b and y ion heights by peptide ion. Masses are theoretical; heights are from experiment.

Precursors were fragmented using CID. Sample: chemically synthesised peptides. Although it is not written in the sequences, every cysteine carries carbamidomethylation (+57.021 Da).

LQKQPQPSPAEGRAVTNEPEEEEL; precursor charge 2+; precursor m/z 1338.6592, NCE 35
1. 498.303,0.425 "b4"
2. 519.230,0.004 "y4"
3. 595.356,0.031 "b5"
4. 631.330,0.004 "b12²⁺"
5. 648.272,0.013 "y5"
6. 708.336,0.008 "y12²⁺"
7. 709.381,0.028 "b13²⁺"
8. 723.415,0.155 "b6"
9. 745.325,0.688 "y6"
10. 794.434,0.021 "b15²⁺"
11. 801.368,0.003 "y14²⁺"
12. 820.468,0.013 "b7"
13. 874.368,0.058 "y7"
14. 885.413,0.045 "y16²⁺"
15. 901.979,0.025 "b17²⁺"
16. 907.500,0.083 "b8"
17. 966.500,0.122 "b18²⁺"
18. 977.455,0.132 "y18²⁺"
19. 988.411,0.043 "y8"
20. 1004.552,0.019 "b9"
21. 1015.027,0.100 "b19²⁺"
22. 1041.485,0.017 "y19²⁺"
23. 1075.589,0.058 "b10"
24. 1079.548,0.388 "b20²⁺"
25. 1090.011,0.575 "y20²⁺"
26. 1144.069,0.612 "b21²⁺"
27. 1154.040,0.094 "y21²⁺"
28. 1188.527,0.032 "y10"
29. 1204.632,0.375 "b11"
30. 1208.591,0.739 "b22²⁺"
31. 1218.088,1.000 "y22²⁺"
32. 1259.564,0.098 "y11"
33. 1261.654,0.030 "b12"
34. 1273.112,0.989 "b23²⁺"
35. 1282.117,0.323 "y23²⁺"
36. 1415.665,0.102 "y12"
37. 1417.755,0.166 "b13"
38. 1472.686,0.781 "y13"
39. 1488.792,0.098 "b14"
40. 1587.860,0.554 "b15"
41. 1601.729,0.111 "y14"
42. 1672.766,0.026 "y15"
43. 1688.908,0.077 "b16"
44. 1769.819,0.550 "y16"
45. 1802.951,0.222 "b17"
46. 1856.851,0.049 "y17"
47. 1931.993,0.747 "b18"
48. 1953.904,0.996 "y18"

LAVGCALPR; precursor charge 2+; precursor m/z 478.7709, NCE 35
1. 175.119,0.028 "y1"
2. 185.128,0.241 "b2"
3. 272.172,0.446 "y2"
4. 284.197,0.116 "b3"
5. 308.665,0.068 "y5²⁺"
6. 337.176,0.010 "y6²⁺"
7. 341.218,0.049 "b4"
8. 385.256,0.152 "y3"
9. 386.710,1.000 "y7²⁺"
10. 422.229,0.073 "y8²⁺"
11. 456.293,0.183 "y4"
12. 501.249,0.066 "b5"
13. 572.286,0.091 "b6"
14. 616.324,0.166 "y5"
15. 673.345,0.692 "y6"
16. 685.370,0.292 "b7"
17. 772.413,0.598 "y7"
18. 782.423,0.021 "b8"
19. 843.451,0.051 "y8"

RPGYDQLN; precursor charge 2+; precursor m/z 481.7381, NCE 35
1. 133.061,0.001 "y1"
2. 237.627,0.005 "b4²⁺"
3. 246.145,0.087 "y2"
4. 254.161,0.100 "b2"
5. 295.140,0.003 "b5²⁺"
6. 311.183,0.007 "b3"
7. 359.169,0.078 "b6²⁺"
8. 374.203,0.019 "y3"
9. 415.711,0.601 "b7²⁺"
10. 474.246,0.124 "b4"
11. 489.230,0.018 "y4"
12. 589.273,0.061 "b5"
13. 652.294,0.003 "y5"
14. 709.315,0.044 "y6"
15. 717.331,0.348 "b6"
16. 806.368,0.002 "y7"
17. 830.416,1.000 "b7"

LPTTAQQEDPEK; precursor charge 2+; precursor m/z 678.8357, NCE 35
1. 211.144,0.017 "b2"
2. 276.155,0.040 "y2"
3. 312.192,0.041 "b3"
4. 373.172,0.793 "y6²⁺"
5. 373.208,0.793 "y3"
6. 413.239,0.023 "b4"
7. 437.201,0.013 "y7²⁺"
8. 472.720,0.013 "y8²⁺"
9. 484.277,0.061 "b5"
10. 488.235,0.145 "y4"
11. 523.243,0.012 "y9²⁺"
12. 573.767,0.059 "y10²⁺"
13. 612.335,0.096 "b6"
14. 617.278,0.079 "y5"
15. 622.294,0.625 "y11²⁺"
16. 740.394,0.060 "b7"
17. 745.336,0.110 "y6"
18. 869.436,0.116 "b8"
19. 873.395,0.164 "y7"
20. 944.432,0.187 "y8"
21. 984.463,1.000 "b9"
22. 1045.480,0.172 "y9"
23. 1081.516,0.010 "b10"
24. 1146.527,0.189 "y10"
25. 1210.559,0.128 "b11"
26. 1243.580,0.021 "y11"

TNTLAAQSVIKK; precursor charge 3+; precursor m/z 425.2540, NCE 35
1. 138.108,0.001 "y2²⁺"
2. 147.113,0.006 "y1"
3. 216.098,0.125 "b2"
4. 244.184,0.005 "y4²⁺"
5. 275.208,0.005 "y2"
6. 287.700,0.006 "y5²⁺"
7. 317.146,0.020 "b3"
8. 351.729,0.015 "y6²⁺"
9. 387.248,0.044 "y7²⁺"
10. 388.292,0.021 "y3"
11. 422.766,0.014 "y8²⁺"
12. 430.230,0.002 "b4"
13. 479.308,0.193 "y9²⁺"
14. 487.360,0.023 "y4"
15. 501.267,0.008 "b5"
16. 529.832,1.000 "y10²⁺"
17. 564.325,0.007 "b11²⁺"
18. 572.304,0.036 "b6"
19. 574.392,0.032 "y5"
20. 586.854,0.134 "y11²⁺"
21. 700.362,0.001 "b7"
22. 702.451,0.009 "y6"
23. 773.488,0.002 "y7"
24. 787.394,0.001 "b8"
25. 844.525,0.005 "y8"
26. 886.463,0.001 "b9"
27. 957.609,0.002 "y9"